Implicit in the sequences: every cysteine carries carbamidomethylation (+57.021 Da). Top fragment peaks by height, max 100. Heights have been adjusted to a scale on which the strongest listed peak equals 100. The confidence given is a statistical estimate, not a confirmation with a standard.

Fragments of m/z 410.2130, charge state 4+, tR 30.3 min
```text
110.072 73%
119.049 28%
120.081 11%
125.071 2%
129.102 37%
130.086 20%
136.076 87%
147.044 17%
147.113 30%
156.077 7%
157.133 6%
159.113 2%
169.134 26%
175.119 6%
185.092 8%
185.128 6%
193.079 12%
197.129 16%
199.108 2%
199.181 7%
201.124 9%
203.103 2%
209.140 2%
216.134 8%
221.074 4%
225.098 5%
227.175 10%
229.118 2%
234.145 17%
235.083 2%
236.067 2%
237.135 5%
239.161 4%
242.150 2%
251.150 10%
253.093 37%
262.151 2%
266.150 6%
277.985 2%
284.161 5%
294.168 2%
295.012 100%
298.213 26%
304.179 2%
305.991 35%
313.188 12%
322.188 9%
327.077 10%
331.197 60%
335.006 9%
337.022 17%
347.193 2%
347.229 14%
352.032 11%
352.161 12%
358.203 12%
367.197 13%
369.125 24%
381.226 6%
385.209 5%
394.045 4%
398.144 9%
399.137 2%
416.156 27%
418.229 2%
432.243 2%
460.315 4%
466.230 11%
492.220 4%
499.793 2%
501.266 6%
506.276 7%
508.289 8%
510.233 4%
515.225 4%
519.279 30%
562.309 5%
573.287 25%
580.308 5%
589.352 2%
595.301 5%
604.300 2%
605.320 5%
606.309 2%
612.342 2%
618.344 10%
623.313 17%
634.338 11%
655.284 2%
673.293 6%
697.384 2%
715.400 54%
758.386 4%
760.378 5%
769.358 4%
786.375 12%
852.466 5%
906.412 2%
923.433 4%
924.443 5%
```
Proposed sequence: YDHVSALHPVSTPSK
Est. probability: 99%
Elemental formula: C73H112N20O23
Monoisotopic mass: 1636.8209 Da
Error: +1.2 ppm
Bond coverage: 11 of 14
From protein: Dynein axonemal intermediate chain 7 (DNAI7, Q6TDU7)
Location: 257-271
Species: Homo sapiens
Observed mass: 1636.823 Da
Order not fixed by the main ion series: Y1-H3, S5-A6
Ion assignments:
Imm-H	110.072
y(1)-H2O	129.102
y(1)-NH3	130.086
Imm-Y	136.076
y(1)	147.113
internal AL-CO	157.133
internal PV-CO	169.134
internal PS	185.092
internal AL	185.128
internal PV	197.129
internal TP	199.108
internal HV-CO	209.140
y(2)-H2O	216.134
internal DH-CO	225.098
y(2)	234.145
internal HV	237.135
internal LH	251.150
internal DH	253.093
internal PVS-H2O	266.150
internal PVS	284.161
y(3)-H2O	313.188
internal ALH	322.188
y(3)	331.197
internal DHV	352.161
y(7) 2+	358.203
internal PVST	385.209
b(3)-H2O	398.144
b(3)	416.156
y(4)	432.243
y(5)-H2O	501.266
b(4)	515.225
y(5)	519.279
y(11) 2+	562.309
y(6)	618.344
b(6)-H2O	655.284
b(6)	673.293
y(7)-H2O	697.384
y(7)	715.400
a(7)	758.386
b(7)	786.375
y(8)	852.466
b(8)	923.433

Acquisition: The sample derives from Homo sapiens. Peptides were fragmented with HCD.